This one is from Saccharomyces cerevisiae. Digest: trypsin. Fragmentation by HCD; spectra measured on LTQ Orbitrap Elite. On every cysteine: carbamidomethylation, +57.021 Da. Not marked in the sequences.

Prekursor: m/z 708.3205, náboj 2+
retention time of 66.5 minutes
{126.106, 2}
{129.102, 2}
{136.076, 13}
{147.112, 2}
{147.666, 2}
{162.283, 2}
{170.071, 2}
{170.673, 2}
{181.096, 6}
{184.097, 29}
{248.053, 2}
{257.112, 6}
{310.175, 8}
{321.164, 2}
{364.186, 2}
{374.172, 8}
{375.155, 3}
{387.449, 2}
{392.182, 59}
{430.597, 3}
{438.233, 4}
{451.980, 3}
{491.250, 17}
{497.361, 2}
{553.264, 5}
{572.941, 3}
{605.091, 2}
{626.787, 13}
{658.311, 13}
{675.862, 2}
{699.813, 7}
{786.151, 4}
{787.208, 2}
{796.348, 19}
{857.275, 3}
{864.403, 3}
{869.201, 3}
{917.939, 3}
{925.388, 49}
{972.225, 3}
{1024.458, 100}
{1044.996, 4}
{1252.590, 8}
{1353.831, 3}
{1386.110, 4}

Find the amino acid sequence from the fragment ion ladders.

The precursor is at m/z 708.3205, its charge is 2+, and its neutral mass is 1414.626 Da.

From the C-terminus, the y series, with water plus one proton (19.018) as its origin:
y1 147.112: +128.094 = K
y2 310.175: +163.063 = Y
y3 438.233: +128.058 = Q
y4 553.264: +115.031 = D
y6 796.348: +243.084 = possibly D + Q, or E + N, or G + W
y7 925.388: +129.040 = E
y8 1024.458: +99.070 = V
Gap from the last y ion to MH+: 391.18 = unidentified residues

b series from the N-terminal end, starting value H+ (1.007):
b? 392.182: +391.175 = unidentified residues
b? 491.250: +99.068 = V

Reading, N- to C-terminus: <391.175>VE<243.084>DQYK (unresolved stretches are given as masses).

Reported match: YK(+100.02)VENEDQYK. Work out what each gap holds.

YK(+100.02) accounts for the 391.175 gap (calc. 391.174).
NE accounts for the 243.084 gap (calc. 243.086).
Its calculated mass is 1414.625 Da, and the precursor gives 1414.626.

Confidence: secure
Peak annotations: y1-H2O 129.10; immonium Y 136.08; y1 147.11; y2 310.18; a2 364.19; b2-H2O 374.17; b2-NH3 375.16; b2 392.18; y3 438.23; b3 491.25; y4 553.26; y9²⁺ 626.79; y6 796.35; y7 925.39; y8 1024.46